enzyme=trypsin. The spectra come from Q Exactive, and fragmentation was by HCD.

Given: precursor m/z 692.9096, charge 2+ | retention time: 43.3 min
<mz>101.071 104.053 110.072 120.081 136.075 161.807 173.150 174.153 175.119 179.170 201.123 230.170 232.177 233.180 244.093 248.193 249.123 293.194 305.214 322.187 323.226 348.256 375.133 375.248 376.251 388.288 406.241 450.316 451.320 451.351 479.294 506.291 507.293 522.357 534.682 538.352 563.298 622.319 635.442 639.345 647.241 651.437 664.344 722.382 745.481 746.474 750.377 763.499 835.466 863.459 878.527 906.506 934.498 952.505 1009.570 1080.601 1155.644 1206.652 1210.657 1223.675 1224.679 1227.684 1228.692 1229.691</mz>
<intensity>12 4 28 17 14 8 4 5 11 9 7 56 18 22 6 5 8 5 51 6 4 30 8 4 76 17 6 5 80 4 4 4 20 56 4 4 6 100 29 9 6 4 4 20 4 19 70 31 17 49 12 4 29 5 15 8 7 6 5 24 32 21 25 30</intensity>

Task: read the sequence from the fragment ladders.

The precursor ion at m/z 692.9096 carries charge 2+, so its neutral mass is 1383.805 Da.

y ladder (C-terminus first), start = water + proton (19.018):
y1 451.320: +432.302 = K(+304.21)
y2 522.357: +71.037 = A
y3 635.442: +113.085 = L/I
y4 763.499: +128.057 = Q
y5 878.527: +115.028 = D
y6 1009.570: +131.043 = M
Last y ion to MH+: 375.24 = A with the terminal +304.21

b ladder from the N-terminus, baseline proton = 1.007:
b1 376.251: +375.244 = A with the terminal +304.21
b2 507.293: +131.042 = M
b3 622.319: +115.026 = D
b4 750.377: +128.058 = Q
b5 863.459: +113.082 = L/I
b6 934.498: +71.039 = A
Taking water and the last b ion from MH+ leaves 432.30 = K(+304.21)

The sequence assigned to this spectrum is [+304.2071]-AMDQLAK[+304.2071], and its computed mass is 1383.804 Da. Note that the steps do not separate L from I.

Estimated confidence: 99%
Marked peaks: y1 = 451.320, y2 = 522.357, y3 = 635.442, y4 = 763.499, y5 = 878.527, y6 = 1009.570, b1 = 376.251, b2 = 507.293, b3 = 622.319, b4 = 750.377, b5 = 863.459, b6 = 934.498, y4-NH3 = 746.474, a1 = 348.256, a2 = 479.294, a4 = 722.382, a5 = 835.466, a6 = 906.506, internal DQ = 244.093, internal MDQ = 375.133, immonium Q = 101.071, immonium M = 104.053, intact tag = 305.214